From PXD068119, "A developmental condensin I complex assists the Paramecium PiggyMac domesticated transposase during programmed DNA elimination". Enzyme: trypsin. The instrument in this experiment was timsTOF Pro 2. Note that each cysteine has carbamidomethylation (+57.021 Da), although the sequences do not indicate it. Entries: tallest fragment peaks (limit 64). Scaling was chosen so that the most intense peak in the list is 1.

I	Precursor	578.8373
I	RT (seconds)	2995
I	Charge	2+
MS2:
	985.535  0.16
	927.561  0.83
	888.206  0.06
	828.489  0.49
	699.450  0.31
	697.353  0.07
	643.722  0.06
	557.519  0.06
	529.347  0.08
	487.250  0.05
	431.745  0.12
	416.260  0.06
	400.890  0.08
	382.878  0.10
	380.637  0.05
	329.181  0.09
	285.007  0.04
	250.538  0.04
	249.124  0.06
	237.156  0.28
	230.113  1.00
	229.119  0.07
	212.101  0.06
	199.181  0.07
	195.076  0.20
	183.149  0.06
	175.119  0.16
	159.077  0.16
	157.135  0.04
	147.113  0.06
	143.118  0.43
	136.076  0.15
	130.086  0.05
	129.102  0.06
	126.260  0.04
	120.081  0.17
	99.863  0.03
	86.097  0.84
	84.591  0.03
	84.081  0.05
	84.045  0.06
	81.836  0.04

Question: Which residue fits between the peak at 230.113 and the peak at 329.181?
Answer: The residue mass of valine (V) is 99.068, which matches the gap of 99.068.

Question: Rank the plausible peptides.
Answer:
1) TQVEGLLLQR (very strong)

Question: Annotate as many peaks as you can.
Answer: Imm-E-H2O 84.045; Imm-L/I 86.097; y1 175.119; b2-H2O 212.101; internal-VE 229.119; b2 230.113; b3 329.181; y3 416.260; y4 529.347; y6 699.450; y7 828.489; y8 927.561

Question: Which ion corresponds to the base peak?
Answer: The m/z 230.113 peak is b2, meaning the first 2 residues (TQ), charge 1+.

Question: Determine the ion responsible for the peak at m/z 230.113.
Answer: The peak at m/z 230.113 comes from b2, that is, the first 2 residues (TQ), charge 1+.

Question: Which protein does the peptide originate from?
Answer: Uncharacterized protein (GSPATT00034967001, A0C3X1), residues 44 to 53.

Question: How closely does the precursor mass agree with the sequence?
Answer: Compared with the calculated m/z (578.8379), the error amounts to -1.0 ppm.